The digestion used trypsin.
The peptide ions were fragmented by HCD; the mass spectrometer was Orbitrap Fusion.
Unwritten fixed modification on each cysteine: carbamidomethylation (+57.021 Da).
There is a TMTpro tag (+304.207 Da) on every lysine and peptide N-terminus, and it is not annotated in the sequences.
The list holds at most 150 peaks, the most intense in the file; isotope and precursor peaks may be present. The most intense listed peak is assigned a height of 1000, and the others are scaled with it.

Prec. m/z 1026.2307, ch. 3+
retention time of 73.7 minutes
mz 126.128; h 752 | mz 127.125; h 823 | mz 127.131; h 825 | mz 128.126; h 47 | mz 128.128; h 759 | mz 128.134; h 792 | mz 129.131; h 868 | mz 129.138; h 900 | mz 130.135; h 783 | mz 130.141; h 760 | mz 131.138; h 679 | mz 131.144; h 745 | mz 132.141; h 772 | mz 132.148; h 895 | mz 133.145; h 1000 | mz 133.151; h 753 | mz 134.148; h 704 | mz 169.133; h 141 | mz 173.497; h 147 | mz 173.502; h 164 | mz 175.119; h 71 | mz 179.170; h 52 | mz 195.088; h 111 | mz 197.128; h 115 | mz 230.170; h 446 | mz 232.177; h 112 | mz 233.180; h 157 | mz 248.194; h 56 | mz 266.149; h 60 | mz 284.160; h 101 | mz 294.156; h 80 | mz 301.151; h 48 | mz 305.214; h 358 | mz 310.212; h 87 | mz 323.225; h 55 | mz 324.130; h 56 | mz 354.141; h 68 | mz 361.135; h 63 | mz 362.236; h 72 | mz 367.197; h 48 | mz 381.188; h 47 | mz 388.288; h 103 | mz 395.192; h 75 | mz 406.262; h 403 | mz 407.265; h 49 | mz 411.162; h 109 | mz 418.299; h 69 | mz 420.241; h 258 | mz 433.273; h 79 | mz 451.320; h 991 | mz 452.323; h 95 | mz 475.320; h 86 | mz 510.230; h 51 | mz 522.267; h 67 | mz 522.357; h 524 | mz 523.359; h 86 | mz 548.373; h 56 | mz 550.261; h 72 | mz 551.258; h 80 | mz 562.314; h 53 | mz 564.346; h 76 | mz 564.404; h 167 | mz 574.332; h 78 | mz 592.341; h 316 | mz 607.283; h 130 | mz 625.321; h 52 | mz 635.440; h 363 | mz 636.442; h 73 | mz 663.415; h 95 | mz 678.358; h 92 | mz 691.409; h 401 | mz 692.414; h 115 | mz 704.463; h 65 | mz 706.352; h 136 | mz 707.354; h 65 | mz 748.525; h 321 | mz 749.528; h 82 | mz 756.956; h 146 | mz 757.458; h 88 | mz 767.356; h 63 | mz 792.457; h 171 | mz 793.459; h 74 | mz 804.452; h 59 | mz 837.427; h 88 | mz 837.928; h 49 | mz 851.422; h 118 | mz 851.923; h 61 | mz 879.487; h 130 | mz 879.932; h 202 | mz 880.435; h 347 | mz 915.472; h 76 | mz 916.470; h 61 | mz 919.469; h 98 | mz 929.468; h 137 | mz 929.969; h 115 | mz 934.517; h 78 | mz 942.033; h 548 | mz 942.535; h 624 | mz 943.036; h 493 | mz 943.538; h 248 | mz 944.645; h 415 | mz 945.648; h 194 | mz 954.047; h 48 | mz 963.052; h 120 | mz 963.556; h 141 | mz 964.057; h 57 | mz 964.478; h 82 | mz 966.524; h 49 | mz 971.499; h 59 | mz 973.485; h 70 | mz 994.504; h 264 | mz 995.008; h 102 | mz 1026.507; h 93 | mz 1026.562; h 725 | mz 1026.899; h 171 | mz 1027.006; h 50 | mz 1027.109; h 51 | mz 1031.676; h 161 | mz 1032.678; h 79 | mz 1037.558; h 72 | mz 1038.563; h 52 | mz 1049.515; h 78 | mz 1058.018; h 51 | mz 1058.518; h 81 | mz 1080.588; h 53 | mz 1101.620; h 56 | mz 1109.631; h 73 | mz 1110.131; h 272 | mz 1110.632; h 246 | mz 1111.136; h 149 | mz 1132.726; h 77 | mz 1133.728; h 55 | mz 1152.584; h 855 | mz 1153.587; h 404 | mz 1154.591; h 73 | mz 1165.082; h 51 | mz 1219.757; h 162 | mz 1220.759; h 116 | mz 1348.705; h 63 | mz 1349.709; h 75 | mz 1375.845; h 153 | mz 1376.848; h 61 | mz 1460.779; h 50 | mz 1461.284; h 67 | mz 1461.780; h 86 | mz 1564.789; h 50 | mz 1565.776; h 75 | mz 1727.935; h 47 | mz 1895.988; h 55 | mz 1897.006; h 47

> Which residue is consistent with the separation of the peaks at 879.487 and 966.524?
gap=87.037; residue=serine (S); residue mass=87.032

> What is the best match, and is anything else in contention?
TWVTSSADPVSEHGVSTSPVLLAK (confidence 0.99)

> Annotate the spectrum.
- 126.128: reporter
- 127.125: reporter
- 127.131: reporter
- 128.126: reporter
- 128.128: reporter
- 128.134: reporter
- 129.131: reporter
- 129.138: reporter
- 130.135: reporter
- 130.141: reporter
- 131.138: reporter
- 131.144: reporter
- 132.141: reporter
- 132.148: reporter
- 133.145: reporter
- 133.151: reporter
- 134.148: reporter
- 169.133: PV-CO internal
- 195.088: HG internal
- 197.128: PV internal
- 266.149: PVS-H2O internal
- 284.160: PVS internal
- 294.156: HGV internal
- 305.214: whole tag
- 310.212: PVL internal
- 324.130: EHG internal
- 354.141: SEH internal
- 361.135: SSAD internal
- 381.188: HGVS internal
- 406.262: b1
- 407.265: b1 M+1
- 411.162: SEHG internal
- 451.320: y1
- 452.323: y1 M+1
- 522.357: y2
- 523.359: y2 M+1
- 550.261: PVSEH internal
- 564.346: a2
- 574.332: b2-H2O
- 592.341: b2
- 607.283: PVSEHG internal
- 635.440: y3
- 636.442: y3 M+1
- 663.415: a3
- 691.409: b3
- 692.414: b3 M+1
- 748.525: y4
- 749.528: y4 M+1
- 756.956: y12^2
- 757.458: y12^2 M+1
- 792.457: b4
- 793.459: b4 M+1
- 851.422: b13^2
- 851.923: b13^2 M+1
- 879.487: b5
- 879.932: b14^2
- 880.435: b14^2 M+1
- 929.468: b15^2
- 929.969: b15^2 M+1
- 944.645: y6
- 945.648: y6 M+1
- 954.047: y16-H2O^2
- 963.052: y16^2
- 963.556: y16^2 M+1
- 964.057: y16^2 M+2
- 966.524: b6
- 1031.676: y7
- 1032.678: y7 M+1
- 1037.558: b7
- 1038.563: b7 M+1
- 1058.018: b18-H2O^2
- 1058.518: b18-H2O^2 M+1
- 1132.726: y8
- 1133.728: y8 M+1
- 1152.584: b8
- 1153.587: b8 M+1
- 1154.591: b8 M+2
- 1165.082: b20^2
- 1219.757: y9
- 1220.759: y9 M+1
- 1348.705: b10
- 1349.709: b10 M+1
- 1375.845: y11
- 1376.848: y11 M+1
- 1564.789: b12

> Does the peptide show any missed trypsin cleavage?
No, none.

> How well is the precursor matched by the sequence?
Expected m/z 1026.2319; deviation -1.1 ppm.

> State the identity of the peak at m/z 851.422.
The signal at m/z 851.422 is annotated b13^2: the first 13 residues (TWVTSSADPVSEH), charge 2+.